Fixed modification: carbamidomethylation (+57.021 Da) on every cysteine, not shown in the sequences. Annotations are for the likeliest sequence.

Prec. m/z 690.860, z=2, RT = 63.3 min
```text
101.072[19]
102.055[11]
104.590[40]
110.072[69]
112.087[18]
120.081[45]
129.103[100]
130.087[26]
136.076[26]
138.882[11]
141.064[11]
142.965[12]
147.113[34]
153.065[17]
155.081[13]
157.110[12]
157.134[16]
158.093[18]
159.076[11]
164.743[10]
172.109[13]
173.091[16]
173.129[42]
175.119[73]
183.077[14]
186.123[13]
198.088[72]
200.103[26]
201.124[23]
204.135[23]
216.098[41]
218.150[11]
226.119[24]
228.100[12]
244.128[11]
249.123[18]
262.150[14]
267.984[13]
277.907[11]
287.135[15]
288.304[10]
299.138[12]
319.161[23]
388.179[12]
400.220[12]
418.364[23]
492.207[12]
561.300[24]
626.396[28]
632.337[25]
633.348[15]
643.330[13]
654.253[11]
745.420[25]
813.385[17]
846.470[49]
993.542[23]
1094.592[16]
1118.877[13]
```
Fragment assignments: y1 +K (147.113), y2 +G (204.135), y3 +D (319.161), y5 +NK (561.300), y6 +A (632.337), y7 +L (745.420), y8 +T (846.470), y9 +F (993.542), y10 +T (1094.592), b3 +GSA (216.098), b4 +A (287.135), b5 +T (388.179), y1-H2O (129.103), y1-NH3 (130.087), y2-H2O (186.123), b3-H2O (198.088), int AAT-H2O (226.119), int AAT (244.128), int TLAN (400.220), immonium F (120.081)
Peptide: GSAATFTLANKDGK, confident, 99%
Modifications: none; Elemental formula: C59H97N17O21; Intensity explained: 45%; Bond coverage: 10 of 13; Order not shown by the fragments: G1-A3, N10-K11

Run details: The sample was sourced from Bordetella bronchiseptica. The sample: material: cells; medium: Stainer-Scholte medium. Cleaved with trypsin. The measurements were made on Q Exactive.